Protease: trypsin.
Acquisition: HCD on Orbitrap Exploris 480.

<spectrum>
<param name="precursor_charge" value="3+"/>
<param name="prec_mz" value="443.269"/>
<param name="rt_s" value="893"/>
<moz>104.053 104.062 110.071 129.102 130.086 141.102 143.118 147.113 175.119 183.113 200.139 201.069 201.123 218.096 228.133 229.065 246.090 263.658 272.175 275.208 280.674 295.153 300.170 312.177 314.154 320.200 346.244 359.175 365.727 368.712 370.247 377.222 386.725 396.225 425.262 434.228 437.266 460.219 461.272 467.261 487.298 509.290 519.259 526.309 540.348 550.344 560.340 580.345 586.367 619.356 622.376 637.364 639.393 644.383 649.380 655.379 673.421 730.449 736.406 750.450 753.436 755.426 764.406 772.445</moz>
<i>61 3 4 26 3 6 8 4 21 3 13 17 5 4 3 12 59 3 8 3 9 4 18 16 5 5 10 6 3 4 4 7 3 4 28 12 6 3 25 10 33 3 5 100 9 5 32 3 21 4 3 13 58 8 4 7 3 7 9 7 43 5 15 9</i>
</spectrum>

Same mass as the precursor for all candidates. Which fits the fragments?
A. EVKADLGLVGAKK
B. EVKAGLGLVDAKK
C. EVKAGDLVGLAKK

Answer: B, EVKAGLGLVDAKK.

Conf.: 99%
Fragment matches: 147.113 y1 +K, 275.208 y2 +K, 346.244 y3 +A, 461.272 y4 +D, 560.340 y5 +V, 280.674 y5²⁺, 673.421 y6 +L, 730.449 y7 +G, 365.727 y7²⁺, 550.344 y11²⁺, 655.379 b7, 129.102 y1-H2O, 130.086 y1-NH3, 467.261 b5-H2O, 580.345 b6-H2O, 637.364 b7-H2O, 750.450 b8-H2O, 425.262 b9-H2O²⁺, 201.123 a2, 437.266 parent-H2O³⁺, 228.133 GLG internal, 370.247 KAGL internal
Further peaks fit a co-eluting peptide: MNITIHR/2 at m/z 442.74, with 175.119 y1, 246.090 b2, 312.177 y2, 359.175 b3, 526.309 y4, 639.393 y5, 753.436 y6